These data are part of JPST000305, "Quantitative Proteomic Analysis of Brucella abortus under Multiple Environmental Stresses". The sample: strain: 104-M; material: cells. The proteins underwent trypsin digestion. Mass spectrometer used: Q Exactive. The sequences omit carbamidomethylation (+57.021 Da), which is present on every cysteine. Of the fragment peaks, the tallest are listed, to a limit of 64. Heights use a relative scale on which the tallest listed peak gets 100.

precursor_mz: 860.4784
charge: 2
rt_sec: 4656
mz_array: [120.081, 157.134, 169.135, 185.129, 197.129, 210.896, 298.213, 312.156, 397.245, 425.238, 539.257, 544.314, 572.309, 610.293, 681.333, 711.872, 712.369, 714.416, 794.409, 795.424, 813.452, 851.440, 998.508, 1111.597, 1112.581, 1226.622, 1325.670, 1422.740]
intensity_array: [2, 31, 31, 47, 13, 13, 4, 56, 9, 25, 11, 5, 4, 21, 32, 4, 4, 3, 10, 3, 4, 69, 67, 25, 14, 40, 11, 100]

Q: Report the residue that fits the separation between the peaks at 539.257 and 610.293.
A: Peak-to-peak difference 71.036; matches alanine (A), residue mass 71.037.

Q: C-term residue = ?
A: Residue: arginine (R).

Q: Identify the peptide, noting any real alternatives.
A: AIIPVDLFGLAASYNR 99%

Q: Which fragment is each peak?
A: 120.081 immonium F, 157.134 a2, 169.135 internal-PV-CO, 185.129 b2, 197.129 internal-PV, 298.213 b3, 312.156 internal-PVD, 425.238 internal-IPVD, 539.257 y4, 572.309 internal-PVDLF, 610.293 y5, 681.333 y6, 711.872 y13 2+, 712.369 y13 2+ isotope, 794.409 y7, 851.440 y8, 998.508 y9, 1111.597 y10, 1226.622 y11, 1325.670 y12, 1422.740 y13

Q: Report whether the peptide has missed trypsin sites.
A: Count: 0.

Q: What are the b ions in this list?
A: b2 and b3.

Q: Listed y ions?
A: y4, y5, y6, y7, y8, y9, y10, y11, y12 and y13.